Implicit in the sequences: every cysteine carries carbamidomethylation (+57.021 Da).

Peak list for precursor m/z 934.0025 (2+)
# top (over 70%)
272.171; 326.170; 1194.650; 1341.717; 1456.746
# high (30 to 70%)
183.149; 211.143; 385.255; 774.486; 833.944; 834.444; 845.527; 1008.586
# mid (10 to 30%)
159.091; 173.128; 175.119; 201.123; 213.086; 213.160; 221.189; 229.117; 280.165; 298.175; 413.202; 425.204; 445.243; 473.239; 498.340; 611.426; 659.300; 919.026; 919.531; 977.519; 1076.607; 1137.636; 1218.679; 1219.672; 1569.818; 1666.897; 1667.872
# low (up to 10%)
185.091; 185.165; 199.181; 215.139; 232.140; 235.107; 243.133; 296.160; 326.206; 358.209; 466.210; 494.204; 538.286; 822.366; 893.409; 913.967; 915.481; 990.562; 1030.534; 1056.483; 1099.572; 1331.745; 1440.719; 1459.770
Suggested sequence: ISPLDFGEYAYLLIPR (confident, 99%)
Modifications: none; Precursor error: -1.2 ppm; Intensity explained: 74%; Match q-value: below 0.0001; Source protein: 2-oxoglutarate:ferredoxin oxidoreductase (aq_1166, O67228); Position in protein: 220-235; Protein's organism: Aquifex aeolicus; Order not shown by the fragments: I1-S2
Annotated peaks: 326.170 [internal-PLD], 1194.650 [y10], 1456.746 [y12], 272.171 [y2], 1341.717 [y11], 183.149 [internal-PL-CO], 1008.586 [y8], 845.527 [y7], 834.444 [y14++ 13C], 385.255 [y3], 211.143 [internal-PL], 774.486 [y6], 833.944 [y14++], 611.426 [y5], 498.340 [y4], 1137.636 [y9], 1569.818 [y13], 175.119 [y1], 413.202 [internal-SPLD], 280.165 [b3-H2O], 201.123 [b2], 229.117 [internal-LD], 298.175 [b3], 473.239 [internal-PLDF], 173.128 [a2], 659.300 [internal-PLDFGE], 185.091 [internal-SP], 235.107 [internal-YA]

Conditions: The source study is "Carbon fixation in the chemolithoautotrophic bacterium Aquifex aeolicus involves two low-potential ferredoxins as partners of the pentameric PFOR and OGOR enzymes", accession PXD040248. The sample was obtained from Aquifex aeolicus. Protease for the digest: trypsin. Which instrument and fragmentation? Q Exactive and HCD.